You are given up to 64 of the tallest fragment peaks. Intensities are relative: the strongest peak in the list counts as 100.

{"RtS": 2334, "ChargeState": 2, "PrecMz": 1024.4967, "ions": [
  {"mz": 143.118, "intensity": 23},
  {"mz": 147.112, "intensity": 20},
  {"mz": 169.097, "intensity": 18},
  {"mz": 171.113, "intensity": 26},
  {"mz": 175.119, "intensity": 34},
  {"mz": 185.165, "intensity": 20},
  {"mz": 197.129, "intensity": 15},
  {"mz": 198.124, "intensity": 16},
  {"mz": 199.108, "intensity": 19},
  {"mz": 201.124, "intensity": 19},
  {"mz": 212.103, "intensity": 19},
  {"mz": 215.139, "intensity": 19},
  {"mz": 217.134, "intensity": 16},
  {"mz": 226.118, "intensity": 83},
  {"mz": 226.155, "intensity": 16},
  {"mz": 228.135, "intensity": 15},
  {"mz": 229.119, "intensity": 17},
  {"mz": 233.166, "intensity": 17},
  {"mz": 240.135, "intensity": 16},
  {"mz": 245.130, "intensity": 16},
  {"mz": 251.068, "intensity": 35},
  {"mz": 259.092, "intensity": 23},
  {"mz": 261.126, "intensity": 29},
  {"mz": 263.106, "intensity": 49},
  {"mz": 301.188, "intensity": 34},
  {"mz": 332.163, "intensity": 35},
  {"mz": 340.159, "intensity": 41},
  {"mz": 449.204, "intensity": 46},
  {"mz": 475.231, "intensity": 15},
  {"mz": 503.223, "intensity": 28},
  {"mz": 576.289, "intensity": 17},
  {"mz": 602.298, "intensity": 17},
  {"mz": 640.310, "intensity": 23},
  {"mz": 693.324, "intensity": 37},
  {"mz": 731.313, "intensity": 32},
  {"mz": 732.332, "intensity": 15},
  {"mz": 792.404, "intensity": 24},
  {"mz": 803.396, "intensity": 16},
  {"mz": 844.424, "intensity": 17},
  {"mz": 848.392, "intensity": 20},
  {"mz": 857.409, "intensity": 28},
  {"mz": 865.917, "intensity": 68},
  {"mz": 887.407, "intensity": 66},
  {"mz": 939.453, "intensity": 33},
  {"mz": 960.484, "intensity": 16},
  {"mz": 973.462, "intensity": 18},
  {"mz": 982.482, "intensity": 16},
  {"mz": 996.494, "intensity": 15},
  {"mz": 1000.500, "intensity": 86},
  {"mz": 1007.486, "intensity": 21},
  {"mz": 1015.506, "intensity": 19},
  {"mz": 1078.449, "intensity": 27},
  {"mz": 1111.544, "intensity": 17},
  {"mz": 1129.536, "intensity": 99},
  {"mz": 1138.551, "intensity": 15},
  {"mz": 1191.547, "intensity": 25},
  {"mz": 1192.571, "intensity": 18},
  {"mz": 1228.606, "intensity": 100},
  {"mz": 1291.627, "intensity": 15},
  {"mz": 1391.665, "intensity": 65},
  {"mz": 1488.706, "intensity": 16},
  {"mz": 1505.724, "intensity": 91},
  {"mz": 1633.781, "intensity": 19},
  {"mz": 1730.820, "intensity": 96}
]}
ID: GIFPQNYVEIRPVEEEE
Confidence: 0.99
Runners-up: none
Error: -5.4 ppm
Share of listed intensity explained: 61%
Cleavages seen: 10 of 16
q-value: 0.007
Neutral mass: 2046.979 Da
Stretches of unproven order: G1-I2, P12-E17
Identified fragments: y6 731.31 | y7 887.41 | y8 1000.50 | y9 1129.54 | y10 1228.61 | y11 1391.67 | y12 1505.72 | y13 1633.78 | y14 1730.82 | y14++ 865.92 | y15++ 939.45 | b2 171.11 | y2-H2O 259.09 | y8-H2O 982.48 | y9-H2O 1111.54 | y12-NH3 1488.71 | y14-NH3++ 857.41 | b6-NH3 640.31 | a2 143.12 | prec-H2O++ 1015.51 | internal-PV 197.13 | internal-PQ-CO 198.12 | internal-VE-CO 201.12 | internal-FP-CO 217.13 | internal-PQ 226.12 | internal-VE 229.12 | internal-FP 245.13 | internal-PQN 340.16 | internal-PQNY 503.22 | internal-PQNYV 602.30

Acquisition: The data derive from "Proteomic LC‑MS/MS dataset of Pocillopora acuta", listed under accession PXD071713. The analysed material came from Pocillopora acuta. Experimental condition: material: whole larvae (pool of 10); time: planula larva. Enzyme used for proteolysis: trypsin. MS instrument: Q Exactive HF | fragmentation: HCD.